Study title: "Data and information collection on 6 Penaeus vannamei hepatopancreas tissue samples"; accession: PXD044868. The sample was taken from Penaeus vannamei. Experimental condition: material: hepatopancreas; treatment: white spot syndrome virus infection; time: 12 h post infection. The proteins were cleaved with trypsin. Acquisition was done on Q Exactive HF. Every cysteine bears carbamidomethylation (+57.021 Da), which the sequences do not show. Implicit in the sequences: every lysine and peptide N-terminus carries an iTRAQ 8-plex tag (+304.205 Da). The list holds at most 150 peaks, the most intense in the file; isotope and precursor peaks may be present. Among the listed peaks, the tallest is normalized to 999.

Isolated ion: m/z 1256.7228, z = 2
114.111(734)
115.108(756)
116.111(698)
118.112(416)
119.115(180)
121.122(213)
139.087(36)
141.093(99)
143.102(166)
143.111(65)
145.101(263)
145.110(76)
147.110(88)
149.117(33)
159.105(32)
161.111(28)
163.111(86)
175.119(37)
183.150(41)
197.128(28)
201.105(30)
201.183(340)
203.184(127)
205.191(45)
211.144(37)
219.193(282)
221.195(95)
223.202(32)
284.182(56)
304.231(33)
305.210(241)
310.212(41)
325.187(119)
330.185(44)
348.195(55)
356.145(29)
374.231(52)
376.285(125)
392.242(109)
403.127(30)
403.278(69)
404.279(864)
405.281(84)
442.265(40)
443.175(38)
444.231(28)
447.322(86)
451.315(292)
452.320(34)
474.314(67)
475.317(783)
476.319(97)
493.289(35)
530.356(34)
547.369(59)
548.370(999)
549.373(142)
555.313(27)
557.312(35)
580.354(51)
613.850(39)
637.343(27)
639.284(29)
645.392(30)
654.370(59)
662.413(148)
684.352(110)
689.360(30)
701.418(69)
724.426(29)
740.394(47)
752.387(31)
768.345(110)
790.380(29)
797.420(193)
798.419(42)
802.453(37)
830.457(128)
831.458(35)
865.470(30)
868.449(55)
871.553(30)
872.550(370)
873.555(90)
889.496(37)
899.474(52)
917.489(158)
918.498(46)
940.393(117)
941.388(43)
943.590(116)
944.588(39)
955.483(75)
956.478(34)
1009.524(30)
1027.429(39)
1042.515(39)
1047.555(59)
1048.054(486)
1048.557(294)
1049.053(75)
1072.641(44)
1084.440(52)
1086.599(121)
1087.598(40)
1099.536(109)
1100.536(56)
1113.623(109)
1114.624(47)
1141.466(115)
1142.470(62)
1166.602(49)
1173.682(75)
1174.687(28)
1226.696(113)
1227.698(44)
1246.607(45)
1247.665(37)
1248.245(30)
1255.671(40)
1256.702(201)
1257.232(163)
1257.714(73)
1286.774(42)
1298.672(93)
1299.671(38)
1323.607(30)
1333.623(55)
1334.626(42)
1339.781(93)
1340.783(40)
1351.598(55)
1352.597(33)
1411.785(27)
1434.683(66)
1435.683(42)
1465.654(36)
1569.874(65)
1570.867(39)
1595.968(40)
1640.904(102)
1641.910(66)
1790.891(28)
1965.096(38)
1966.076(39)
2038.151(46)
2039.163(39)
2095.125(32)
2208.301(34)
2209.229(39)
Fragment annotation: y1 (451.32), y2 (548.37), y3 (662.41), y5 (872.55), y6 (943.59), y7 (1072.64), y8 (1173.68), y9 (1286.77), y12 (1595.97), y16 (2038.15), b1 (404.28), b2 (475.32), b4 (701.42), b5 (830.46), b6 (917.49), b8 (1113.62), b9 (1226.70), b10 (1339.78), b12 (1569.87), b13 (1640.90), b16 (1965.10), y3-NH3 (645.39), b6-H2O (899.47), a1 (376.29), a2 (447.32), a6 (889.50), int(PL-CO) (183.15), int(PV) (197.13), int(PL) (211.14), int(PVL) (310.21), int(PLN) (325.19), int(PEE) (356.15), int(PEES) (443.18), tag reporter (114.11), tag reporter (115.11), tag reporter (116.11), tag reporter (118.11), tag reporter (119.12), tag reporter (121.12), b1 iso1 (405.28), y1 iso1 (452.32), b2 iso1 (476.32), y2 iso1 (549.37), b5 iso1 (831.46), y5 iso1 (873.56), b6 iso1 (918.50), y6 iso1 (944.59), b8 iso1 (1114.62), y8 iso1 (1174.69), b9 iso1 (1227.70), b10 iso1 (1340.78), b12 iso1 (1570.87), b13 iso1 (1641.91), y16 iso1 (2039.16)
Top candidate: VAPEESPVLLTEAPLNPK (confidence 99%)
Modifications: only the fixed ones
Calculated monoisotopic mass: 2511.4410 Da
Mass error: -3.9 ppm
Intensity explained: 56%
Backbone bonds with an ion: 14 of 17
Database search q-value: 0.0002
Neutral mass: 2511.431 Da